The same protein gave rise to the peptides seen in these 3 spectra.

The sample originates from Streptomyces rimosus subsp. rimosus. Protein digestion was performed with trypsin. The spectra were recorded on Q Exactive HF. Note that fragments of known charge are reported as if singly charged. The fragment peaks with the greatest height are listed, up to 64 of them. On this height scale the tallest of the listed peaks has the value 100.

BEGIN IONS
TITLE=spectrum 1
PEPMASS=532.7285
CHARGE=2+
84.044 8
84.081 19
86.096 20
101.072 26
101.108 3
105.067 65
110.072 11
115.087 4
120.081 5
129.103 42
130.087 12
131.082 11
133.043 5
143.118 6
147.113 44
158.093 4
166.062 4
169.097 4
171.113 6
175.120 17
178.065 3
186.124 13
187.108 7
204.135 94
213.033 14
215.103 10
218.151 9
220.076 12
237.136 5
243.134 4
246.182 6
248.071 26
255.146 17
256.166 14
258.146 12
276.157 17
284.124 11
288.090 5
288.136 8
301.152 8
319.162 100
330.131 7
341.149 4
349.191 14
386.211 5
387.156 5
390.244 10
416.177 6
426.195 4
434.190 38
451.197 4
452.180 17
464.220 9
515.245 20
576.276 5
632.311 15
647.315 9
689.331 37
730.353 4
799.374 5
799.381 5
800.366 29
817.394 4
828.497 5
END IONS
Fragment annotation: 84.044 [imm(Q-17)] | 84.081 [imm(K-17)] | 101.072 [imm(Q)] | 101.108 [imm(K)] | 129.103 [y1-18] | 130.087 [y1-17] | 133.043 [imm(C(cam))] | 147.113 [y1] | 218.151 [y2] | 220.076 [a2] | 248.071 [b2] | 284.124 [PAD internal] | 341.149 [GPAD internal] | 349.191 [y3] | 464.220 [y4] | 632.311 [y6] | 689.331 [y7] | 799.374 [y8-18] | 800.366 [y8-17] | 817.394 [y8]
Peptide call: SC(cam)QGPADMAK (prob. 99%)

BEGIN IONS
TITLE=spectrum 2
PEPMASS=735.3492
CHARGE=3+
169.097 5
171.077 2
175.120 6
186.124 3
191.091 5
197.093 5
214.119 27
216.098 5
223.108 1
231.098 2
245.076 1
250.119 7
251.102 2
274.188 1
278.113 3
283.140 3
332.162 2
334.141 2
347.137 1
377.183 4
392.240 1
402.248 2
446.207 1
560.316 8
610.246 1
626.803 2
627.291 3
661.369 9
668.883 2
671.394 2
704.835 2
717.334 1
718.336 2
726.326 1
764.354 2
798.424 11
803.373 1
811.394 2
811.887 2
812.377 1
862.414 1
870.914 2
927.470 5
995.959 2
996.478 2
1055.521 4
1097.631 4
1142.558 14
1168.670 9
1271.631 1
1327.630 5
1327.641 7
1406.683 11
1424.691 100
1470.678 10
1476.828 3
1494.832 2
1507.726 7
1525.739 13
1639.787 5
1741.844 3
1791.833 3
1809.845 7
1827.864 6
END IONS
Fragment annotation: 175.120 [y1] | 186.124 [a2] | 197.093 [b2-17] | 214.119 [b2] | 216.098 [TN internal] | 223.108 [YS-28 internal] | 250.119 [NY-28 internal] | 251.102 [YS internal] | 274.188 [y2] | 278.113 [NY internal] | 283.140 [PGQ internal] | 377.183 [b3] | 402.248 [y3] | 446.207 [b4-18] | 560.316 [y5] | 626.803 [y11-18(2+)] | 661.369 [y6] | 798.424 [y7] | 811.394 [y15-18(2+)] | 811.887 [y15-17(2+)] | 870.914 [y16(2+)] | 927.470 [y8] | 995.959 [y18(2+)] | 1055.521 [y9] | 1142.558 [y10] | 1327.630 [y12] | 1406.683 [y13-18] | 1424.691 [y13] | 1507.726 [y14-18] | 1525.739 [y14] | 1639.787 [y15] | 1809.845 [y17-18] | 1827.864 [y17]
Peptide call: VNYSTNTPGQSQEHTGTQVR (prob. 99%)

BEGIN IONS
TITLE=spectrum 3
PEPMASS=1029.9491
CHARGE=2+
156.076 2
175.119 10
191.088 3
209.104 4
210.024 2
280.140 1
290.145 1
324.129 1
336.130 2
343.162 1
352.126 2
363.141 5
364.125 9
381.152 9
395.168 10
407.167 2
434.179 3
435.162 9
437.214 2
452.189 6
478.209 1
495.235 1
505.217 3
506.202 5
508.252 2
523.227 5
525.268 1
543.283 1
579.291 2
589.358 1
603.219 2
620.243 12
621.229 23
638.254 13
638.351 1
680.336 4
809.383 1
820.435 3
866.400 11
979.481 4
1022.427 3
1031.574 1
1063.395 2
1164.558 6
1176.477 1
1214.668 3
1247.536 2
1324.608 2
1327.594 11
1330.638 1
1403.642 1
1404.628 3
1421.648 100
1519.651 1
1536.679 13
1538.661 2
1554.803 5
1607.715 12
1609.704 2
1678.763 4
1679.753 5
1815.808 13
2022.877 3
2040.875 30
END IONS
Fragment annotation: 175.119 [y1] | 209.104 [HA internal] | 280.140 [HAA internal] | 290.145 [y2] | 324.129 [DHA internal] | 363.141 [b3-18] | 364.125 [b3-17] | 381.152 [b3] | 395.168 [DHAA internal] | 434.179 [b4-18] | 435.162 [b4-17] | 437.214 [y3] | 452.189 [b4] | 495.235 [a5] | 505.217 [b5-18] | 506.202 [b5-17] | 508.252 [y4] | 523.227 [b5] | 579.291 [y5] | 620.243 [b6-18] | 621.229 [b6-17] | 638.254 [b6] | 680.336 [y6] | 809.383 [y7] | 866.400 [y8] | 979.481 [y9] | 1063.395 [b10-17] | 1164.558 [y11] | 1176.477 [b11-17] | 1324.608 [y12] | 1403.642 [y13-18] | 1404.628 [y13-17] | 1421.648 [y13] | 1519.651 [y14-17] | 1536.679 [y14] | 1607.715 [y15] | 1678.763 [y16] | 1679.753 [y16+i] | 1815.808 [y17]
Peptide call: QDHAADPC(cam)GQIGETAAFDR (prob. 99%)

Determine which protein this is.
Alkaline phosphatase (phoA2, A0ABY3Z2N8).

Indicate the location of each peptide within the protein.
SCQGPADMAK (171-180), QDHAADPCGQIGETAAFDR (339-357), VNYSTNTPGQSQEHTGTQVR (410-429).

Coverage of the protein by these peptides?
They cover 11% of the protein, 49 of its 460 residues.